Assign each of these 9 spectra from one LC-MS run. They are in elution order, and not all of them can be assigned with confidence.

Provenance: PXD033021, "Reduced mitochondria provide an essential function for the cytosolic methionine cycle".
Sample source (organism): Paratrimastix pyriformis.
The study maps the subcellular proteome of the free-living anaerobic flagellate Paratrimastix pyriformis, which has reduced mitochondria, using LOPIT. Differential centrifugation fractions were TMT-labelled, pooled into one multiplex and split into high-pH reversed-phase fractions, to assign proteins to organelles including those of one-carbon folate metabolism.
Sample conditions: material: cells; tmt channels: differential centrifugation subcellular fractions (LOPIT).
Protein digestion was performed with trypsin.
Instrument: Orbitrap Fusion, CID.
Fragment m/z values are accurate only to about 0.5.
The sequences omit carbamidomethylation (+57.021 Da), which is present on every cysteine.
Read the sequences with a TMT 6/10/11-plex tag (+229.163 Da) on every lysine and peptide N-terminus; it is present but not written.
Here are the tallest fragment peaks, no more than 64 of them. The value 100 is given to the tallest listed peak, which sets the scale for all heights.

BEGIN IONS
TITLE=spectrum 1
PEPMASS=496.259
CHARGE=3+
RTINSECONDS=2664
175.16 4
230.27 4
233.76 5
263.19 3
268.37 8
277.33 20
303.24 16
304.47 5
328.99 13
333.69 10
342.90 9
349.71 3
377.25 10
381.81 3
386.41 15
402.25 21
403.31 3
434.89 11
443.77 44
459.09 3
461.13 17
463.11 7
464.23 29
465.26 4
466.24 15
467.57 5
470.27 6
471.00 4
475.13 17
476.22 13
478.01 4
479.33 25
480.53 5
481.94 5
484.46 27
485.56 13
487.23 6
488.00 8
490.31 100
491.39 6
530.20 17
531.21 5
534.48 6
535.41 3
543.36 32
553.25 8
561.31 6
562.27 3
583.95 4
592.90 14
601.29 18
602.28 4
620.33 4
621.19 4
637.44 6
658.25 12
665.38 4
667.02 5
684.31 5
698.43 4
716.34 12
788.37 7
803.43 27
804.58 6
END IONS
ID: VHSMSDAQVGAR
Reliability: 0.99
Other contenders: n/a
Interpreted peaks:
175.16,y1
303.24,y3
530.20,y5
601.29,y6
716.34,y7
803.43,y8
466.24,b2
553.25,b3
277.33,b3²⁺
684.31,b4
342.90,b4²⁺
386.41,b5²⁺
443.77,b6²⁺
479.33,b7²⁺
543.36,b8²⁺
592.90,b9²⁺
434.89,b6-H2O²⁺
402.25,y4 or y8²⁺
490.31,prec-H2O³⁺
531.21,y5+i
602.28,y6+i
804.58,y8+i

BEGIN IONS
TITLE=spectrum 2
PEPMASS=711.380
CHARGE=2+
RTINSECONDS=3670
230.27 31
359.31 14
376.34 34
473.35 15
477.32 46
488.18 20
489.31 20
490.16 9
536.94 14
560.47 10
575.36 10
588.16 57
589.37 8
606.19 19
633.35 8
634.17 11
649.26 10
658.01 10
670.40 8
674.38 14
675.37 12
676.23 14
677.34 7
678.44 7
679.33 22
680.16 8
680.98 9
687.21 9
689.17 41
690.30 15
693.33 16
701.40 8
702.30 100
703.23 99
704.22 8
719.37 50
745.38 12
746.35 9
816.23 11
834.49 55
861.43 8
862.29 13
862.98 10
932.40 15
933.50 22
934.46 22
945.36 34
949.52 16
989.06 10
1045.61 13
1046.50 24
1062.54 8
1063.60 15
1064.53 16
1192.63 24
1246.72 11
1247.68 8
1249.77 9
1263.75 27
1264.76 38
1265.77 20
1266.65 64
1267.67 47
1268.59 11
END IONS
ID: GGEN(+0.98)DLETK
Reliability: 0.99
Other contenders: n/a
Interpreted peaks:
376.34,y1
477.32,y2
606.19,y3
719.37,y4
834.49,y5
949.52,y6
473.35,b3
588.16,b4
816.23,b6
945.36,b7
1046.50,b8
359.31,y1-NH3
701.40,y4-H2O
932.40,y6-NH3
702.30,prec-H2O²⁺

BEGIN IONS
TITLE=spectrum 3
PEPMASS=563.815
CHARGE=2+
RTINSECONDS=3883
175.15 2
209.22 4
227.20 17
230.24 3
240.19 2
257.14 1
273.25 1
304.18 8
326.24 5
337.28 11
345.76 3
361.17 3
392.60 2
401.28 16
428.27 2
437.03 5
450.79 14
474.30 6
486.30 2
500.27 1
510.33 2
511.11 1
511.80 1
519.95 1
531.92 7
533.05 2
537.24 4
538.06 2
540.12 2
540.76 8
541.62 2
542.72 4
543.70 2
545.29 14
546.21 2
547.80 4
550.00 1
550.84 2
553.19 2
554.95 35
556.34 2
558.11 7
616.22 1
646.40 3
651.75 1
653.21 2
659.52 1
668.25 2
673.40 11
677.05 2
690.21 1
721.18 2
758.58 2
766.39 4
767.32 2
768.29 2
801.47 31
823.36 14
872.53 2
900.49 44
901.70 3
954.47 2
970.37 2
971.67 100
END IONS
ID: MLAQQVAH
Reliability: 0.99
Other contenders: n/a
Interpreted peaks:
227.20,y2
326.24,y3
766.39,y7
361.17,b1
474.30,b2
545.29,b3
673.40,b4
801.47,b5
900.49,b6
971.67,b7
554.95,prec-H2O²⁺
546.21,b3+i
767.32,y7+i

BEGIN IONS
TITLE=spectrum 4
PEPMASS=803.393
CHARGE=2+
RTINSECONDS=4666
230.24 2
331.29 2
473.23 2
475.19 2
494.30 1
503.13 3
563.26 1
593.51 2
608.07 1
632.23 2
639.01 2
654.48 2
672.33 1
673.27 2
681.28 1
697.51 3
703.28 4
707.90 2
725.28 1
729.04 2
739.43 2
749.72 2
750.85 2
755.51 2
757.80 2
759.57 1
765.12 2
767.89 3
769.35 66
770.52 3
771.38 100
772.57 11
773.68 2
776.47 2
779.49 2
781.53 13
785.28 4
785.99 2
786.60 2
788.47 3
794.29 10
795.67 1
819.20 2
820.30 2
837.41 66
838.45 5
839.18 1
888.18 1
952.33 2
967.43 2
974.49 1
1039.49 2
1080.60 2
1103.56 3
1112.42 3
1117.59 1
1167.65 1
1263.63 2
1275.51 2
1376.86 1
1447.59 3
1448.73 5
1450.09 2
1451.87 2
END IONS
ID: TYCDPTLSTYR
Reliability: 0.99
Other contenders: n/a
Interpreted peaks:
837.41,y7
1112.42,y9
1275.51,y10
769.35,b4
967.43,b6
1080.60,b7
820.30,y7-NH3
794.29,prec-H2O²⁺
770.52,b4+i

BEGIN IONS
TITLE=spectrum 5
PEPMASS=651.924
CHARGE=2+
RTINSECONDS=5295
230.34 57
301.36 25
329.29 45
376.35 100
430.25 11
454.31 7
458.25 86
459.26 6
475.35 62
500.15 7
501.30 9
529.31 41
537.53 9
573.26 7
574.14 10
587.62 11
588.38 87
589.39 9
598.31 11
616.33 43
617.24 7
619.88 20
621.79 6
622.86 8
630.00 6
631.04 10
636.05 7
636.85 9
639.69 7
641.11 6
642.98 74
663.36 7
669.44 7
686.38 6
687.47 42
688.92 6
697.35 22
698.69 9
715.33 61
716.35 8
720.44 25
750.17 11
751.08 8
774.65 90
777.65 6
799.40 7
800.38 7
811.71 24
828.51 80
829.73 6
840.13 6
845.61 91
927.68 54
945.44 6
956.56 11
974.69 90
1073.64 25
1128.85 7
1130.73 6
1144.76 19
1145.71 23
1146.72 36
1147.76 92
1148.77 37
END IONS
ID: VQ(+0.98)ASVIVK
Reliability: 0.99
Other contenders: n/a
Interpreted peaks:
376.35,y1
475.35,y2
588.38,y3
687.47,y4
774.65,y5
845.61,y6
974.69,y7
329.29,b1
458.25,b2
529.31,b3
616.33,b4
715.33,b5
828.51,b6
927.68,b7
669.44,y4-H2O
956.56,y7-H2O
598.31,b4-H2O
697.35,b5-H2O
301.36,a1
430.25,a2
501.30,a3
642.98,prec-H2O²⁺
459.26,b2+i
589.39,y3+i
617.24,b4+i
716.35,b5+i

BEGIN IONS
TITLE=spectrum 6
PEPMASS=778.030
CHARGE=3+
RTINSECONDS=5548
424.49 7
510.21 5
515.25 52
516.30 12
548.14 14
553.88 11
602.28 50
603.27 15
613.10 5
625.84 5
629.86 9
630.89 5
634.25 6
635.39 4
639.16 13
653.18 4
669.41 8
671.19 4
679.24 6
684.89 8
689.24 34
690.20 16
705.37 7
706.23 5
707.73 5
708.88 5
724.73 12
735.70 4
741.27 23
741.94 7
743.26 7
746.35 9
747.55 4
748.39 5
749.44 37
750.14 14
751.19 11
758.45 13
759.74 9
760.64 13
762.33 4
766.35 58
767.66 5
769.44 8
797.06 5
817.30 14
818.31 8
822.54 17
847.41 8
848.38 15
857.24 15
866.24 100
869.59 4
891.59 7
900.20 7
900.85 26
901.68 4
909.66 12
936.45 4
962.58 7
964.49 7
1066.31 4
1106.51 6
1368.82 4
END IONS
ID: no peptide assigned

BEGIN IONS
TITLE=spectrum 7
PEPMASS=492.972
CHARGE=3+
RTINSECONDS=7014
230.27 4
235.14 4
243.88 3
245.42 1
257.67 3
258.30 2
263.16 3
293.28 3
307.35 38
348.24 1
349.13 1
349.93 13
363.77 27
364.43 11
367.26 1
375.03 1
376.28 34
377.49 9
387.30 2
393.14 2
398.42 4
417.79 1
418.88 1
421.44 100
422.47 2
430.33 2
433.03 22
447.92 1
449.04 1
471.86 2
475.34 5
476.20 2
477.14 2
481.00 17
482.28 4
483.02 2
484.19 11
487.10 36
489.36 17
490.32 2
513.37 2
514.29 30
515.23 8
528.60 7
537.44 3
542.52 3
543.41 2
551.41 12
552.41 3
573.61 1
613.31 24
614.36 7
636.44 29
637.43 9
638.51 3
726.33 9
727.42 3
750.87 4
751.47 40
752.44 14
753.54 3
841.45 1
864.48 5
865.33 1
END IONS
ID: FHVLN(+0.98)FLK
Reliability: 0.99
Other contenders: n/a
Interpreted peaks:
376.28,y1
489.36,y2
636.44,y3
751.47,y4
864.48,y5
433.03,y5²⁺
482.28,y6²⁺
514.29,b2
257.67,b2²⁺
613.31,b3
307.35,b3²⁺
726.33,b4
363.77,b4²⁺
841.45,b5
421.44,b5²⁺
487.10,prec-H2O³⁺
490.32,y2+i
515.23,b2+i
614.36,b3+i
637.43,y3+i
727.42,b4+i
752.44,y4+i
865.33,y5+i

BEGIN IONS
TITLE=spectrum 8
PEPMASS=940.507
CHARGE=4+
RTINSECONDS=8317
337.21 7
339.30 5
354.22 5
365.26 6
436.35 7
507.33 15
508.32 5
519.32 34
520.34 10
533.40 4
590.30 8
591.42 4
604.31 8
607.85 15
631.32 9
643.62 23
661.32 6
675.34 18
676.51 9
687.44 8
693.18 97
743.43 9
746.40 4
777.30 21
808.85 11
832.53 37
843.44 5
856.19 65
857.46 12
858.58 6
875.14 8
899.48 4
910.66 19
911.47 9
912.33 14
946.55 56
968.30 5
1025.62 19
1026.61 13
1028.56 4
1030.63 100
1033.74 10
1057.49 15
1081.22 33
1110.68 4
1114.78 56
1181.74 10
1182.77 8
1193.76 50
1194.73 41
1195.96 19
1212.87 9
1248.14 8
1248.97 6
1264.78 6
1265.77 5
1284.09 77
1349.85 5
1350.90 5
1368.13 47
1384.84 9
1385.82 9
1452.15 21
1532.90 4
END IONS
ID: FASHPN(+0.98)PAYAVPAPVAAPAPAPVAAPAPAPVAAPQQF
Reliability: 0.55
Other contenders: none of these 0.45
Interpreted peaks:
519.32,y4
590.30,y5
661.32,y6
857.46,y8
1025.62,y10
1193.76,y12
1264.78,y13
693.18,b11²⁺
777.30,b13²⁺
946.55,b17²⁺
1030.63,b19²⁺
1114.78,b21²⁺
1212.87,b23²⁺
1248.14,b24²⁺
1284.09,b25²⁺
1368.13,b27²⁺
1452.15,b29²⁺
743.43,y7-NH3
507.33,a3
520.34,y4+i
858.58,y8+i
1026.61,y10+i
1194.73,y12+i
1265.77,y13+i

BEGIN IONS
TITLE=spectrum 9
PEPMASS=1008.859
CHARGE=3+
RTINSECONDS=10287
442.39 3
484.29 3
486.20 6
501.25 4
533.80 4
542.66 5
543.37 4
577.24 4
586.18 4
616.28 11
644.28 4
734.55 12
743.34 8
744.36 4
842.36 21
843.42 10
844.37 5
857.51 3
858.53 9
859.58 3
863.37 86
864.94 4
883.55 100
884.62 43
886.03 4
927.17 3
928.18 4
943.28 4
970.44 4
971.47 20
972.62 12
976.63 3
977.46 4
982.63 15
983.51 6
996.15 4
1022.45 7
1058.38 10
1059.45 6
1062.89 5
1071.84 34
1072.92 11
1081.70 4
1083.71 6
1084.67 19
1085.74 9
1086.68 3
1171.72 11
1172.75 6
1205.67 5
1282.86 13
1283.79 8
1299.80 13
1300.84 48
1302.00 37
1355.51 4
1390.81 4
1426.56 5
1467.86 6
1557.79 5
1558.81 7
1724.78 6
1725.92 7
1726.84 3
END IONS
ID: ATELVN(+0.98)LLSEPCPECVVPGLDLAAAR
Reliability: 0.95
Other contenders: n/a
Interpreted peaks:
501.25,y5
616.28,y6
883.55,y9
442.39,y9²⁺
982.63,y10
1081.70,y11
1467.86,y14
734.55,y14²⁺
1724.78,y16
863.37,y16²⁺
644.28,b4
743.34,b5
858.53,b6
1084.67,b8
1171.72,b9
1300.84,b10
1557.79,b12
1071.84,b17²⁺
484.29,y5-NH3
1282.86,b10-H2O
744.36,b5+i
859.58,b6+i
884.62,y9+i
983.51,y10+i
1085.74,b8+i
1172.75,b9+i
1302.00,b10+i
1725.92,y16+i